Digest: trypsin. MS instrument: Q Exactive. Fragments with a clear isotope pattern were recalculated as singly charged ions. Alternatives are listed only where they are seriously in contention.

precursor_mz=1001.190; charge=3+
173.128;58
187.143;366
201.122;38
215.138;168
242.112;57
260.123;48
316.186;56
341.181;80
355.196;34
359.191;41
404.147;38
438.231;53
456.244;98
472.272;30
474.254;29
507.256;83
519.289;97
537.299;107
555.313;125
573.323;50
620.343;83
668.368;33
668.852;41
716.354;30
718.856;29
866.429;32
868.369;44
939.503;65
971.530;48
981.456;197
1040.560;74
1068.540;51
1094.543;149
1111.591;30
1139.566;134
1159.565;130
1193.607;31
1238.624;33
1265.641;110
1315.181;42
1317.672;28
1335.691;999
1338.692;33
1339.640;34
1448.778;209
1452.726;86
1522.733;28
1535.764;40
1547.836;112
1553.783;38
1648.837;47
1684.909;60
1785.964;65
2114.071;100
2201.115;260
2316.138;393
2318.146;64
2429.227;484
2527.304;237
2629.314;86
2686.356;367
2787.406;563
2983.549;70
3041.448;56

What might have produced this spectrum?
1. TLTGTVIDSGDGVTHVIPVAEGYVIGSCIK | 99%

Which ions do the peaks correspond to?
int TV-CO	173.13
a2	187.14
int TV	201.12
b2	215.14
int TGT-H2O	242.11
int TGT	260.12
b3	316.19
b4-H2O	355.20
int TGTV	359.19
b5-H2O	456.24
b5	474.25
y5	507.26
b6-H2O	555.31
b6	573.32
y6	620.34
b15-H2O^2+	718.86
y9	939.50
y19^2+	971.53
y10	1068.54
y11	1139.57
y12	1238.62
y26^2+	1315.18
b14	1317.67
y13	1335.69
y14	1448.78
b16-H2O	1535.76
y15	1547.84
b16	1553.78
b17-H2O	1648.84
y16	1684.91
y17	1785.96
y21	2114.07
y22	2201.12
y23	2316.14
y24	2429.23
y26	2629.31
y27	2686.36
y28	2787.41

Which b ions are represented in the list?
b2, b3, b5, b6, b14 and b16.

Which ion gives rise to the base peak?
The peak at m/z 1335.691 belongs to y13, i.e. the last 13 residues (PVAEGYVIGSCIK), charge 1+.